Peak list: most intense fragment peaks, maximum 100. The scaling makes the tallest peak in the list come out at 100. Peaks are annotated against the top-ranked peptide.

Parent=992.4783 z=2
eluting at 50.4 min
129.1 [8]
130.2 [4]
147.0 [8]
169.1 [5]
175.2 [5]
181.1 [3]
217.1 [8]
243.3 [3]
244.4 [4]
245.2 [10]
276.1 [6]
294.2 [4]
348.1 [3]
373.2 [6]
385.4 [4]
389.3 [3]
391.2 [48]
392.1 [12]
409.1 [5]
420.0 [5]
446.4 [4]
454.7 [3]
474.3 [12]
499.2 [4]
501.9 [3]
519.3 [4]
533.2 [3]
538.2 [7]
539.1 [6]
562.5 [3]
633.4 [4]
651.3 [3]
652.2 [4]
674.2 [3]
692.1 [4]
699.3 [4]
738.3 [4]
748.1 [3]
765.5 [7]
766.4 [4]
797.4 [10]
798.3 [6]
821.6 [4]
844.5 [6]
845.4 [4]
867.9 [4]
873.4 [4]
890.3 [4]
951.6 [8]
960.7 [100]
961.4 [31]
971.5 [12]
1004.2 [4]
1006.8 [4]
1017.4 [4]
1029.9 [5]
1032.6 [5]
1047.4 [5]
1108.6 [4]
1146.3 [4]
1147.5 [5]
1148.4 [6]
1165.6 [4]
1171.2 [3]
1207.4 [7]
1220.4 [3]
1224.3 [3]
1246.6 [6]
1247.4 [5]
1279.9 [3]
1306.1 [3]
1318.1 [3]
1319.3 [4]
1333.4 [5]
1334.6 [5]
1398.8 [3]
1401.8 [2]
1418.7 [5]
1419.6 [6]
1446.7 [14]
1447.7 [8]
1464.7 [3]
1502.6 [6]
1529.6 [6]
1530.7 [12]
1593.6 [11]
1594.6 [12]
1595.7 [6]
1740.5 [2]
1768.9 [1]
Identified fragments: 147.0 is y1 +K, 294.2 is y2 +F, 538.2 is y4 +M[Oxidation]P, 651.3 is y5 +I, 738.3 is y6 +S, 1108.6 is y9 +RDV, 1464.7 is y12 +EVQ, 1032.6 is b8, 1147.5 is b9 +D, 1246.6 is b10 +V, 1333.4 is b11 +S, 1446.7 is b12 +I, 129.1 is y1-H2O, 633.4 is y5-H2O, 1418.7 is a12, 391.2 is y3 or b3, 797.4 is y13++ or b13++, 1593.6 is y13 or b13, 1247.4 is b10 M+1, 1334.6 is b11 M+1, 1447.7 is b12 M+1
Candidate: FQDEEVQRDVSIM[Oxidation]PFK (85%); else FQDEEVQRDVSIMPYK (15%)
Mods: oxidation on M13
Molecular formula: C87H134N22O29S
Monoisotopic mass: 1982.9408 Da
Intensity explained: 27%
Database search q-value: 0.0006
Precursor neutral mass: 1982.942 Da
Order not shown by the fragments: F1-E4, E5-Q7, M13-P14

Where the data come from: Proteolytic enzyme: trypsin. The measurements used Orbitrap Fusion as the mass spectrometer and HCD for fragmentation. Fragments were measured at unit resolution, so match them within 0.5 m/z.